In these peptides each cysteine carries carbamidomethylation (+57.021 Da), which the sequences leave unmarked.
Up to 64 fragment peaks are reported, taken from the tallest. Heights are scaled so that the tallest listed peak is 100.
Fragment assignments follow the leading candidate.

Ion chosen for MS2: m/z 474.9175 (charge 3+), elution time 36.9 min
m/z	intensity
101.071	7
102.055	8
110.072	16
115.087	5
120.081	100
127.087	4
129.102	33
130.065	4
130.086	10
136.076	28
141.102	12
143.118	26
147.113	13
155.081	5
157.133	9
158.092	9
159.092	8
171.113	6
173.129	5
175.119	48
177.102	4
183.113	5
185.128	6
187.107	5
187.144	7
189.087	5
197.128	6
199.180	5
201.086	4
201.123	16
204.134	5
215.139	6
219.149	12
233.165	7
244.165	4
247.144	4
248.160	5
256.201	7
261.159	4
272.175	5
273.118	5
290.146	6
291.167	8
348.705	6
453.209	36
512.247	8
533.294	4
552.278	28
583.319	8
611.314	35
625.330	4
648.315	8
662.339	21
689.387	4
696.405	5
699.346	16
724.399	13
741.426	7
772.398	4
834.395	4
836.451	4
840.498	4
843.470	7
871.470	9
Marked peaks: 175.119 is y1+ +R | 290.146 is y2+ +D | 453.209 is y3+ +Y | 552.278 is y4+ +V | 699.346 is y5+ +F | 662.339 is y10++ | 197.128 is b2+ +VP | 611.314 is b5+ +REE | 724.399 is b6+ +I | 871.470 is b7+ +F | 158.092 is y1-NH3+ | 273.118 is y2-NH3+ | 583.319 is a5+ | 696.405 is a6+ | 843.470 is a7+ | 219.149 is internal FV-CO | 233.165 is internal IF-CO | 247.144 is internal FV | 261.159 is internal IF | 512.247 is internal PREE | 625.330 is internal PREEI | 772.398 is internal PREEIF | 102.055 is imm E | 120.081 is imm F | 136.076 is imm Y
Top candidate: VPREEIFVYDR (99%)
Chemical formula: C65H99N17O19; Intensity explained: 59%; Bond coverage: 8 of 10; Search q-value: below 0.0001; From protein: SET domain-containing protein (PHATRDRAFT_bd1764, B7S4G9); Neutral mass: 1421.731 Da; Order not fixed by the main ion series: R3-E5

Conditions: Material from Phaeodactylum tricornutum was analysed. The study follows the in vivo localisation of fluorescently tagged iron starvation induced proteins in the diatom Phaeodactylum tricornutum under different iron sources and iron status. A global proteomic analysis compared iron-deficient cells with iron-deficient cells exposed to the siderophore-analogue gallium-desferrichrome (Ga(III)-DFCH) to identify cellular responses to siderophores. Experimental condition: material: cells. Proteins were digested with trypsin. The measurements were made on Q Exactive Plus.